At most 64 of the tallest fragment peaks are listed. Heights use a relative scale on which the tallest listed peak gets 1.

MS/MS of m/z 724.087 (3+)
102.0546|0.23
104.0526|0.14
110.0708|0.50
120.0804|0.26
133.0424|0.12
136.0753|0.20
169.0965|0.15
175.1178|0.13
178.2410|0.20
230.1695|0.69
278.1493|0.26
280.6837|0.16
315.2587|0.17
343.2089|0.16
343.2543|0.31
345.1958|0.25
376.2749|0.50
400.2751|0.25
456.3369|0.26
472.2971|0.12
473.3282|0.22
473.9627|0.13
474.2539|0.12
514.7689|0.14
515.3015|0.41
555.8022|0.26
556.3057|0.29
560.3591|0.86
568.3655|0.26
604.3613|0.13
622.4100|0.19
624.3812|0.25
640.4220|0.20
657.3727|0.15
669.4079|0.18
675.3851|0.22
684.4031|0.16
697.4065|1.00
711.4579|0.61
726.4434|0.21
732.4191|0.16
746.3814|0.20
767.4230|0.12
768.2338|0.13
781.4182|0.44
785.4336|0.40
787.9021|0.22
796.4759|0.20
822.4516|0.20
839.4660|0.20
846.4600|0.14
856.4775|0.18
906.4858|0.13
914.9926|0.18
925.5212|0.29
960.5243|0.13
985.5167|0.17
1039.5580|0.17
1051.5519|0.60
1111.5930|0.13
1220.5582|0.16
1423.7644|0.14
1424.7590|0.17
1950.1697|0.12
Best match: [TMT6plex]-LLPSAPPTLPDSQPALPAR (99%)
Theoretical neutral mass: 2169.2360 Da
Share of listed intensity explained: 25%
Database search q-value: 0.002
Protein's organism: Felis catus
Precursor neutral mass: 2169.239 Da
Stretches of unproven order: P3-S4, P6-L9, P10-D11, S12-Q13, P14-L16, P17-A18
Fragment matches: 175.1178 [y1]; 343.2089 [y3]; 624.3812 [y6]; 839.4660 [y8]; 1051.5519 [y10]; 343.2543 [b1]; 456.3369 [b2]; 640.4220 [b4]; 711.4579 [b5]; 822.4516 [y8-NH3]; 622.4100 [b4-H2O]; 315.2587 [a1]; 230.1695 [cleaved tag]

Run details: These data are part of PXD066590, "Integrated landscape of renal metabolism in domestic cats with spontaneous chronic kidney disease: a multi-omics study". The sample comes from Felis catus. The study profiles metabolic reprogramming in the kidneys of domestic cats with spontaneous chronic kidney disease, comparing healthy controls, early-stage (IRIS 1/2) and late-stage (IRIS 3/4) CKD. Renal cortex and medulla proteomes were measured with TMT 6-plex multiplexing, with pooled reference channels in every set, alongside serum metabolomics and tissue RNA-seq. Recorded for this sample: material: kidney cortex. The peptides come from proteins digested with trypsin. What were the spectra measured on? Orbitrap Fusion Lumos.